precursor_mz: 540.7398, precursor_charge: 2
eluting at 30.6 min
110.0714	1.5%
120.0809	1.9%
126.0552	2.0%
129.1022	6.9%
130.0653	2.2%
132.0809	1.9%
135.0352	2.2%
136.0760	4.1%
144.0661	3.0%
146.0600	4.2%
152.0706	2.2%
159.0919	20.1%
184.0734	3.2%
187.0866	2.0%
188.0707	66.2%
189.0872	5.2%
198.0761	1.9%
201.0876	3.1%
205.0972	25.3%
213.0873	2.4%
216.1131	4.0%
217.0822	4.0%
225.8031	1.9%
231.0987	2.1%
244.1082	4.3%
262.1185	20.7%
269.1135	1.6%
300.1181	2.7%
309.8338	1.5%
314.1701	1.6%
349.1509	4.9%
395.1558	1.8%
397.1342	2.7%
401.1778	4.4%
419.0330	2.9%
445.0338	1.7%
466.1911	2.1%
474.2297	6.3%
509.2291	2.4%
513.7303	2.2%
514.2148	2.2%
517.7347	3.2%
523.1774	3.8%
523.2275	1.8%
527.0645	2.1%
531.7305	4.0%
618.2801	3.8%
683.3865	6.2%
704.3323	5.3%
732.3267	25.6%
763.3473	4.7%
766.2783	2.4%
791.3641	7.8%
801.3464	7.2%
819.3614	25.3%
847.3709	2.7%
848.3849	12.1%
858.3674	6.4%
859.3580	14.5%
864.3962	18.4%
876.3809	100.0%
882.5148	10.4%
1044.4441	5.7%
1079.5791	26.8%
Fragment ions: {"y1 +W": 205.0972, "y2 +G": 262.1185, "y3 +S": 349.1509, "y7": 763.3473, "y8 +T": 864.3962, "b2 +DT": 217.0822, "b4 +TR": 474.2297, "b6 +SG": 618.2801, "b7 +N": 732.3267, "b8 +S": 819.3614, "b9 +G": 876.3809, "y1-H2O": 187.0866, "y2-H2O": 244.1082, "y8-NH3": 847.3709, "b3-H2O": 300.1181, "b8-H2O": 801.3464, "b8-H2O^2": 401.1778, "b9-H2O": 858.3674, "b9-NH3": 859.3580, "a2": 189.0872, "a7": 704.3323, "a8": 791.3641, "a9": 848.3849, "p-H2O^2": 531.7305, "Imm-W": 159.0919}
Call: DTTRSGNSGW 99%
PTMs: none
Chemical formula: C43H65N15O18
Theoretical neutral mass: 1079.4632 Da
Precursor error: +1.7 ppm
Bonds covered: 7 of 9
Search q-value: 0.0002
Protein match: Trinucleotide repeat-containing gene 6C protein (TNRC6C, Q9HCJ0)
Location: 842-851
Measured neutral mass: 1079.465 Da
Order not shown by the fragments: D1-T2, S5-G6

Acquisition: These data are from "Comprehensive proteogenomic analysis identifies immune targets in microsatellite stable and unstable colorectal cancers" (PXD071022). Derived from Homo sapiens. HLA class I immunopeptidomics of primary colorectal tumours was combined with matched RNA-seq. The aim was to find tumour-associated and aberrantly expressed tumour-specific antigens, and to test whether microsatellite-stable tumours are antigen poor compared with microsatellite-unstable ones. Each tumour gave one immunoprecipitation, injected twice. The experiment did not involve protease digestion of the sample. Mass spectrometer: Orbitrap Ascend.